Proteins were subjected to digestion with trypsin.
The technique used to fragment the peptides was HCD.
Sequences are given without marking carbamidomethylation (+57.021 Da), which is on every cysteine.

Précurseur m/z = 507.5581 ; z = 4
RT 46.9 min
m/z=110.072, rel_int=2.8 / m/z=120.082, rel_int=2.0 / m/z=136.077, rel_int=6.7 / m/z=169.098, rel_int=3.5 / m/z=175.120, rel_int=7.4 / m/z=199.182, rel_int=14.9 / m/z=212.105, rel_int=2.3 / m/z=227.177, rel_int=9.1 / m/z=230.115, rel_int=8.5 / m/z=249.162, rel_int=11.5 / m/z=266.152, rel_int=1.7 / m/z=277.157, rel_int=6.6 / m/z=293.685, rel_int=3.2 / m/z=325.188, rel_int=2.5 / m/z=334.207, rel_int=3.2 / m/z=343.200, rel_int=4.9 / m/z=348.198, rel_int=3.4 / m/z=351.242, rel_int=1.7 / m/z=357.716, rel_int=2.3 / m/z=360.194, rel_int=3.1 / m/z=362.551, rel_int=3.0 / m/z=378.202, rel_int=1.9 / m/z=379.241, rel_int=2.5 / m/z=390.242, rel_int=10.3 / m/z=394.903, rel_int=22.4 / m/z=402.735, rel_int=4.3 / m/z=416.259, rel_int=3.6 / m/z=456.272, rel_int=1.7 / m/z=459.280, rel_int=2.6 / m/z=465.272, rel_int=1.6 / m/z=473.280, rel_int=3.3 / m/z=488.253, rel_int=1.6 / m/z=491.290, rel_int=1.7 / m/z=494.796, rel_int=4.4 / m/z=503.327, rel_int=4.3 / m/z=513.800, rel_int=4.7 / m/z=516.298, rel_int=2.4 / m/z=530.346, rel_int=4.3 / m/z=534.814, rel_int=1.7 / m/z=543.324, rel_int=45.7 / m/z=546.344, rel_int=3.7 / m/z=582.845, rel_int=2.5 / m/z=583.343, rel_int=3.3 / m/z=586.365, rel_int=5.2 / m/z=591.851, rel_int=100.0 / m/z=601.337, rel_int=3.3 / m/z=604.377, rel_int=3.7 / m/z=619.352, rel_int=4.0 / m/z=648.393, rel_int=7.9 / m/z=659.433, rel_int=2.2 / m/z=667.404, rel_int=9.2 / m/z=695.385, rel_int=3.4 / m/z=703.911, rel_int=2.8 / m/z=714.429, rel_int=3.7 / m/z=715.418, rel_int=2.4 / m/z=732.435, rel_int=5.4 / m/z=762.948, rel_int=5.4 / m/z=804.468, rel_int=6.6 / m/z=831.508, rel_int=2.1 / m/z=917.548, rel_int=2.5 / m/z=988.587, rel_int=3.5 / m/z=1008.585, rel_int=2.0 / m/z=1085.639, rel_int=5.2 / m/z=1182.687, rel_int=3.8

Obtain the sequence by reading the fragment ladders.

The precursor ion (m/z 507.5581, charge 4+) has a neutral mass of 2026.203 Da.

y ions, from the C-terminus, starting at water plus a proton (19.018):
y1 175.120: +156.102 = R
y? 530.346: +355.226 = a stretch of undetermined residues
y? 667.404: +137.058 = H
y? 804.468: +137.064 = H
y? 917.548: +113.080 = L/I
y? 988.587: +71.039 = A
y? 1085.639: +97.052 = P
y? 1182.687: +97.048 = P
From the last y ion to the whole peptide (MH+): 844.52 = a stretch of undetermined residues

b ions: N-terminus first, starting mass one proton (1.007):
b2 227.177: +226.170 = tentatively L/I + L/I
b3 390.242: +163.065 = Y
b4 503.327: +113.085 = L/I
b5 604.377: +101.050 = T
b6 732.435: +128.058 = Q

The complement of y 1182.687 lies 113.10 from b 732.435: L/I

Putting the steps together: <gap 226.170>YLTQLPPALHH<gap 355.226>R. This is not a full sequence. Any L could be I.

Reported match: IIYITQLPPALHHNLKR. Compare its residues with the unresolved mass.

II accounts for the 226.170 gap (calc. 226.168).
NLK accounts for the 355.226 gap (calc. 355.222).
Whole peptide: calculated 2026.184 Da, measured 2026.203.

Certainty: high
Matched peaks: 110.07 imm(H) | 136.08 imm(Y) | 169.10 int. PA | 175.12 y1 | 199.18 a2 | 212.11 int. TQ-18 | 227.18 b2 | 230.12 int. TQ | 249.16 int. IY-28 | 266.15 int. PPA | 277.16 int. IY | 325.19 int. ITQ-18 | 334.21 y5(2+) | 343.20 int. ITQ | 360.19 int. YIT-18 | 362.55 y9(3+) | 378.20 int. YIT | 390.24 b3 | 394.90 y10(3+) | 402.74 y6(2+) | 459.28 y7(2+) | 491.29 int. IYIT | 494.80 y8(2+) | 503.33 b4 | 516.30 int. PPALH | 530.35 y4 | 534.81 y9-17(2+) | 543.32 y9(2+) | 583.34 y10-17(2+) | 586.37 b5-18 | 591.85 y10(2+) | 604.38 b5 | 648.39 y11(2+) | 667.40 y5 | 703.91 y12-17(2+) | 714.43 b6-18 | 732.44 b6 | 762.95 y13(2+) | 804.47 y6 | 917.55 y7 | 988.59 y8 | 1085.64 y9 | 1182.69 y10